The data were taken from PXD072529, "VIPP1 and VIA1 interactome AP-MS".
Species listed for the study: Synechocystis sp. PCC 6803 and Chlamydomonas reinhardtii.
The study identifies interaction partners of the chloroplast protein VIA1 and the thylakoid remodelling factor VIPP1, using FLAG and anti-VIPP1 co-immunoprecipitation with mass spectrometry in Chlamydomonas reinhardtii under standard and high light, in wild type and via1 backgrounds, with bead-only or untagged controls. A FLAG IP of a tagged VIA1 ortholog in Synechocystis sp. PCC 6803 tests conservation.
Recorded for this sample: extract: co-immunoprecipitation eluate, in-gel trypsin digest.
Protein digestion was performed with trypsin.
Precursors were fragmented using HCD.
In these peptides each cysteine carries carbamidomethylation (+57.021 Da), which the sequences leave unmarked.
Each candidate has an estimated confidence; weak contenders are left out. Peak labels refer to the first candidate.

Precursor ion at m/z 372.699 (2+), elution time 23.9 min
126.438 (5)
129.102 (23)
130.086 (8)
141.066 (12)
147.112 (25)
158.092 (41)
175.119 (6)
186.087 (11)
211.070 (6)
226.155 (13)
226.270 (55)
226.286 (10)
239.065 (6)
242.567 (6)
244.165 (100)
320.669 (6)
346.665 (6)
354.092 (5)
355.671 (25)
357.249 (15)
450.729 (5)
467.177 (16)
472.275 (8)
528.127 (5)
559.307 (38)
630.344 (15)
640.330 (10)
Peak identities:
129.10: y(1)-H2O
130.09: y(1)-NH3
147.11: y(1)
158.09: a(2)
186.09: b(2)
226.16: y(2)-H2O
244.17: y(2)
357.25: y(3)
472.28: y(4)
559.31: y(5)
630.34: y(6)
Best candidate: NASDLPK (99%)
Modified residues: none
Explained intensity: 62%
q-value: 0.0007
Observed mass: 743.383 Da